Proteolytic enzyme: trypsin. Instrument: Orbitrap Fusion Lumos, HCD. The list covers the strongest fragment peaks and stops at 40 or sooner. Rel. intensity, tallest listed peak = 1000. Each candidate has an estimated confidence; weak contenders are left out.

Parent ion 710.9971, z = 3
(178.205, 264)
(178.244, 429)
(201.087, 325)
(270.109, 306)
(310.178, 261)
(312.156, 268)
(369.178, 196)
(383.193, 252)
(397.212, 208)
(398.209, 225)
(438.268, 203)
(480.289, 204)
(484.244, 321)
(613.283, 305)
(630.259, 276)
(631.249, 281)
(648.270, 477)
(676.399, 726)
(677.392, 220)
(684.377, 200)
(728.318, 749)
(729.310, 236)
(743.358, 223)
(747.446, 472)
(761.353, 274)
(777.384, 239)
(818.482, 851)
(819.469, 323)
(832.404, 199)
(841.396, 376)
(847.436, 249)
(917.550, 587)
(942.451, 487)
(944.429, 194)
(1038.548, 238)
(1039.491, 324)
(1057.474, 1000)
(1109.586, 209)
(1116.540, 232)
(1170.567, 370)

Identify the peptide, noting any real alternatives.
QAFDDAIAELDTLDESSYK [99%]

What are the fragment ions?
310.178 y2, 397.212 y3, 484.244 y4, 613.283 y5, 630.259 b6-H2O, 631.249 b6-NH3, 648.270 b6, 728.318 y6, 761.353 b7, 832.404 b8, 841.396 y7, 942.451 y8, 1057.474 y9, 1170.567 y10
Apparently also in the isolation window: LAEAWLYPDGVVAAPVVAYK (3+), giving 480.289 y4, 684.377 b6, 747.446 y7, 818.482 y8, 917.550 y9, 1116.540 b10